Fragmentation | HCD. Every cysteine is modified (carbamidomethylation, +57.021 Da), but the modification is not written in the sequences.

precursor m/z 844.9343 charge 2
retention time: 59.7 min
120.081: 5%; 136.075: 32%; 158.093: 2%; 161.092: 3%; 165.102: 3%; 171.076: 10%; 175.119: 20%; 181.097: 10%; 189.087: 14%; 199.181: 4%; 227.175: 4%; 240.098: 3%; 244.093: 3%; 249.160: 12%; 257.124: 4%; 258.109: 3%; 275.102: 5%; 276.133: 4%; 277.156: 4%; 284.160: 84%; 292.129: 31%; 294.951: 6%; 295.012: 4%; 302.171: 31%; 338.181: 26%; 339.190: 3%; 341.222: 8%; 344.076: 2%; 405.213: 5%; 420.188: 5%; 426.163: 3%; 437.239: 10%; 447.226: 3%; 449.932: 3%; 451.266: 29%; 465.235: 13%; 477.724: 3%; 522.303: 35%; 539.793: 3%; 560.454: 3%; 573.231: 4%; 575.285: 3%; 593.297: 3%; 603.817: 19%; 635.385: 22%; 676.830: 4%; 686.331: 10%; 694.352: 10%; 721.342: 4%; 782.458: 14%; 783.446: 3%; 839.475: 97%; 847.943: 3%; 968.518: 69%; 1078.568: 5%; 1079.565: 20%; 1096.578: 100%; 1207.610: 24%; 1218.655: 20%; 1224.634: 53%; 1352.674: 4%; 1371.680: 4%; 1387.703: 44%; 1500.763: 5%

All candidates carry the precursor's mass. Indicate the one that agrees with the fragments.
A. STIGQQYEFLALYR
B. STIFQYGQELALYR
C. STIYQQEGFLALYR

Option: C; peptide: STIYQQEGFLALYR. Matches among the b and y ions: 11 for A, 10 for B and 16 for C.

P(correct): 0.99
What each peak is: Imm-F at 120.081; Imm-Y at 136.075; y1-NH3 at 158.093; a2 at 161.092; b2-H2O at 171.076; y1 at 175.119; b2 at 189.087; QE-H2O internal at 240.098; IY-CO internal at 249.160; QQ internal at 257.124; QE internal at 258.109; IY internal at 277.156; b3-H2O at 284.160; YQ internal at 292.129; b3 at 302.171; y2 at 338.181; IYQ internal at 405.213; YQQ internal at 420.188; a4 at 437.239; b4-H2O at 447.226; y3 at 451.266; b4 at 465.235; y4 at 522.303; y9-H2O 2+ at 539.793; b5-H2O at 575.285; b5 at 593.297; y10-H2O 2+ at 603.817; y5 at 635.385; y11 2+ at 694.352; y6 at 782.458; y7 at 839.475; y8 at 968.518; y9-H2O at 1078.568; y9 at 1096.578; y10-NH3 at 1207.610; y10 at 1224.634; y11 at 1387.703